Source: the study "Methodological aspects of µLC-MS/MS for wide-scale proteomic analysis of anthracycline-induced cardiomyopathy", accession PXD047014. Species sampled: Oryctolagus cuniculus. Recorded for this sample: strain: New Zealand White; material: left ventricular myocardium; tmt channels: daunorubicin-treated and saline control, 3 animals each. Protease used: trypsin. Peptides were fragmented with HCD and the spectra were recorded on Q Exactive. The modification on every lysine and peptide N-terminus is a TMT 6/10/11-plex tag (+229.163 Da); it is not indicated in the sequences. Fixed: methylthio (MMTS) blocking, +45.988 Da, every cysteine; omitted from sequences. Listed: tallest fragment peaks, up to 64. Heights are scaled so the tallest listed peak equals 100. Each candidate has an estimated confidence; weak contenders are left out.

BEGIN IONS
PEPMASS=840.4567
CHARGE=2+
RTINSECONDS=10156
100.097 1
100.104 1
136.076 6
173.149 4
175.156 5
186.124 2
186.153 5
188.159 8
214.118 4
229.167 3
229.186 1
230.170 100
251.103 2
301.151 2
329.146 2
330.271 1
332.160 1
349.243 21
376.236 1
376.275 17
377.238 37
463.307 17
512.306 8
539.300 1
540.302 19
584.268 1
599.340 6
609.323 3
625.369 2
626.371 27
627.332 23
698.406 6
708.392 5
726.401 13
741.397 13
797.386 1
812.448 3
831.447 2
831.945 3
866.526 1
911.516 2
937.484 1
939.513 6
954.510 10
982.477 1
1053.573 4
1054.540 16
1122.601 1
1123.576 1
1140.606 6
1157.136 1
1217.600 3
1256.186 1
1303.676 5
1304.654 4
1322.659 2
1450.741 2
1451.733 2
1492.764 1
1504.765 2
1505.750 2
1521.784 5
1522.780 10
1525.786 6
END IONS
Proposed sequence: FYSVNVDYSK, 0.99
Modified residues: only the fixed ones
Elemental formula: C73[13C]8H120N14[15N]2O22
Theoretical neutral mass: 1678.8972 Da
Backbone bonds with an ion: 8 of 9
Neutral mass: 1678.899 Da
Order taken from the database: N5-V6
Ions assigned: {"Imm-Y": 136.076, "int(VN-CO)": 186.124, "int(VN)": 214.118, "intact tag": 230.170, "int(YS)": 251.103, "int(SVN)": 301.151, "int(NVD)": 329.146, "a1": 349.243, "y1": 376.275, "b1": 377.238, "y2": 463.307, "a2": 512.306, "b2": 540.302, "a3": 599.340, "b3-H2O": 609.323, "y3": 626.371, "b3": 627.332, "a4": 698.406, "b4-H2O": 708.392, "b4": 726.401, "y4": 741.397, "p-H2O^2": 831.447, "p-NH3^2": 831.945, "a6": 911.516, "y6-NH3": 937.484, "b6": 939.513, "y6": 954.510, "y7": 1053.573, "b7": 1054.540, "y8-H2O": 1122.601, "y8-NH3": 1123.576, "y8": 1140.606, "b8": 1217.600, "y9": 1303.676}